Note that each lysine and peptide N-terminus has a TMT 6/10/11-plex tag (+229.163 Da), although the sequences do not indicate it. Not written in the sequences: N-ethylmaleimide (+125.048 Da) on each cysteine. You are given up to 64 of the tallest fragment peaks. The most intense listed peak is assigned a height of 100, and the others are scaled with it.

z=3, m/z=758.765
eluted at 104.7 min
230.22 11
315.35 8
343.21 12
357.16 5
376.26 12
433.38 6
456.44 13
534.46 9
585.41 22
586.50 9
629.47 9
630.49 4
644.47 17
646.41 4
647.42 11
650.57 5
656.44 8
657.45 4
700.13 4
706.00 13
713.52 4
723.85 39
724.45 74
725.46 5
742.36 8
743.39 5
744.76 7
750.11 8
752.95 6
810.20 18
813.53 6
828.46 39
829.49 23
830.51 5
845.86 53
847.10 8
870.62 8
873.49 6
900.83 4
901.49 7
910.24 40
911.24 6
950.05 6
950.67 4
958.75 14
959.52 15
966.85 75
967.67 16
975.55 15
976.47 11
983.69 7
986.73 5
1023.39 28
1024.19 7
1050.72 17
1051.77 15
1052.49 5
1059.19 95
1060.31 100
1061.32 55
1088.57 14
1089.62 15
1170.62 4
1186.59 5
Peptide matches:
1. LLEAGDFICQALNRK - very strong
Modifications: only the fixed ones | Chemical formula: C96[13C]8H170N24[15N]2O28S | Calculated monoisotopic mass: 2273.2608 Da | Backbone bonds with an ion: 11 of 14 | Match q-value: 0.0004 | Organism: Mus musculus | Precursor neutral mass: 2273.273 Da
Peak annotations: 315.35 a_1; 343.21 b_1; 376.26 y_1; 456.44 b_2; 585.41 b_3; 586.50 b_3 iso1; 629.47 y_3-17; 630.49 y_3-17 iso1; 646.41 y_3; 656.44 b_4; 657.45 b_4 iso1; 713.52 b_5; 723.85 y_9^2+; 742.36 y_4-17; 743.39 y_4-17 iso1; 752.95 prec-18^3+; 810.20 y_11^2+; 813.53 y_5-17; 828.46 b_6; 829.49 b_6 iso1; 845.86 y_12^2+; 910.24 y_13^2+; 950.05 b_14^2+; 958.75 y_6; 966.85 y_14^2+; 975.55 b_7; 976.47 b_7 iso1; 1088.57 b_8; 1186.59 y_7

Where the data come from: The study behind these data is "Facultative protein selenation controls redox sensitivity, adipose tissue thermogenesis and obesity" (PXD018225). The sample was sourced from Mus musculus. Cleavage enzyme: trypsin. Instrument: LTQ Orbitrap Velos; fragmentation: CID. Fragment masses are of low resolution, good to about 0.5 m/z.